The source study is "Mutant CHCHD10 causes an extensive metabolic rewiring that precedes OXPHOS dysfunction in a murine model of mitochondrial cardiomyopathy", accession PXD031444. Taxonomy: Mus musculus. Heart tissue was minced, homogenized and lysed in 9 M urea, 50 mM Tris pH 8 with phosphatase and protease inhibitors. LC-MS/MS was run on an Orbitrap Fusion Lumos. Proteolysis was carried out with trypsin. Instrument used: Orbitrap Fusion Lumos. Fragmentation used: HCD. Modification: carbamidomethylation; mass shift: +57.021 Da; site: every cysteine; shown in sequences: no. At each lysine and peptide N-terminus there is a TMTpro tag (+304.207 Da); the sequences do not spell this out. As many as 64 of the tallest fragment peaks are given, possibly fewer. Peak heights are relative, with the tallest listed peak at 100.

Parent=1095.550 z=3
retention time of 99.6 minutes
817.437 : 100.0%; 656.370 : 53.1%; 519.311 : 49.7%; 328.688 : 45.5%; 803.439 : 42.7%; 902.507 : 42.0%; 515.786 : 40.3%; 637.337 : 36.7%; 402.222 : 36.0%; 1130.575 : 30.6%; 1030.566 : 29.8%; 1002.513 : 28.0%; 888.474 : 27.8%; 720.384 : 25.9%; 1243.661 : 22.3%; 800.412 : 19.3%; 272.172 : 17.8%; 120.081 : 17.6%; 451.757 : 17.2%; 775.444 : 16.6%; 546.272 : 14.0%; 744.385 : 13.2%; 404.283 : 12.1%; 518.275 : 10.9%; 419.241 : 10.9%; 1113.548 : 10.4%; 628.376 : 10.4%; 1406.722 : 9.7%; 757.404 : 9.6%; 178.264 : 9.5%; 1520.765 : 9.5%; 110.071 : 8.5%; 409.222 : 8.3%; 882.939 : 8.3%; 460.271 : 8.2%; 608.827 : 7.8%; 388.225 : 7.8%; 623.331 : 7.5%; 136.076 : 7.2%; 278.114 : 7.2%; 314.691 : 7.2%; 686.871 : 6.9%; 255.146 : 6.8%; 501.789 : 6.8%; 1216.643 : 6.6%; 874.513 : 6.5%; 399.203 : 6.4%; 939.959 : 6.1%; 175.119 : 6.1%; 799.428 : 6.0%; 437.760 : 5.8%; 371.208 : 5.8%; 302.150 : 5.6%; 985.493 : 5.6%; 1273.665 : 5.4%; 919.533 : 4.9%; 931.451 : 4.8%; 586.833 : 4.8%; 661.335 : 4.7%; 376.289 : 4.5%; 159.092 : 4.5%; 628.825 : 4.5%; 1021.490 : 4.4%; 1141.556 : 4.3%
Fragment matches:
175.119,y_1
272.172,y_2
419.241,y_3
623.331,y_5
720.384,y_6
817.437,y_7
409.222,y_7++
888.474,y_8
1002.513,y_9
1130.575,y_10
1243.661,y_11
1406.722,y_12
1520.765,y_13
404.283,b_1
519.311,b_2
656.370,b_3
328.688,b_3++
803.439,b_4
402.222,b_4++
902.507,b_5
451.757,b_5++
1030.566,b_6
515.786,b_6++
1216.643,b_7
608.827,b_7++
1273.665,b_8
637.337,b_8++
686.871,b_9++
744.385,b_10++
882.939,b_12++
939.959,b_13++
1021.490,b_14++
255.146,y_2-NH3
800.412,y_7-NH3
985.493,y_9-NH3
1113.548,y_10-NH3
628.825,b_8-NH3++
931.451,b_13-NH3++
376.289,a_1
628.376,a_3
775.444,a_4
874.513,a_5
278.114,int. NY
302.150,int. PGF
399.203,int. PPGF
546.272,int. PPGFF
110.071,immonium H
120.081,immonium F
136.076,immonium Y
159.092,immonium W
Hits:
1. VDHFVQWGVDNYNYLQNAPPGFFPR [high]
Protein: MICOS complex subunit Mic26 (Apoo, Q9DCZ4)
Protein's organism: Mus musculus
Precursor neutral mass: 3283.628 Da
Stretches of unproven order: N11-Y12, G21-F22